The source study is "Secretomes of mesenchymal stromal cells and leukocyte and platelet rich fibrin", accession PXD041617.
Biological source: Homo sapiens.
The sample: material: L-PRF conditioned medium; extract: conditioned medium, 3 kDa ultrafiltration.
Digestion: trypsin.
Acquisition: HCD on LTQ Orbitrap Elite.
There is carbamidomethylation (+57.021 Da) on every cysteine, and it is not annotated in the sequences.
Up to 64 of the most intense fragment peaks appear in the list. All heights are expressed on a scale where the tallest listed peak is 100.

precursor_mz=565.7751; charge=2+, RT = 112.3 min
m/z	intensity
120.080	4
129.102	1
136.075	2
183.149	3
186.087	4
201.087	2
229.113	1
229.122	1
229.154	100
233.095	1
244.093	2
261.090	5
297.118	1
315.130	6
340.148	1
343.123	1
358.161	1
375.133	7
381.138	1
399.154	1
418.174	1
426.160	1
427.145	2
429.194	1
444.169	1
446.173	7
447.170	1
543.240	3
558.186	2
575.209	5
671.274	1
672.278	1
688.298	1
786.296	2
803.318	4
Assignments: 229.154 is y2 +PI; 261.090 is b2 +ME; 375.133 is b3 +N; 446.173 is b4 +A; 575.209 is b5 +E; 688.298 is b6 +L; 803.318 is b7 +D; 558.186 is b5-NH3; 671.274 is b6-NH3; 786.296 is b7-NH3; 233.095 is a2; 418.174 is a4; 186.087 is int(NA); 201.087 is int(AE); 244.093 is int(EN); 297.118 is int(ENA-H2O); 315.130 is int(ENA); 340.148 is int(ELD-H2O); 358.161 is int(ELD); 429.194 is int(AELD); 444.169 is int(ENAE)
Best candidate: MENAELDVPI (prob. 0.99)
Monoisotopic mass: 1129.5325 Da | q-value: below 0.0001 | Source protein: Thrombospondin-1 (THBS1, P07996) | Position in protein: 174-183 | Specificity: one end was not made by the enzyme | Order not shown by the fragments: M1-E2, P9-I10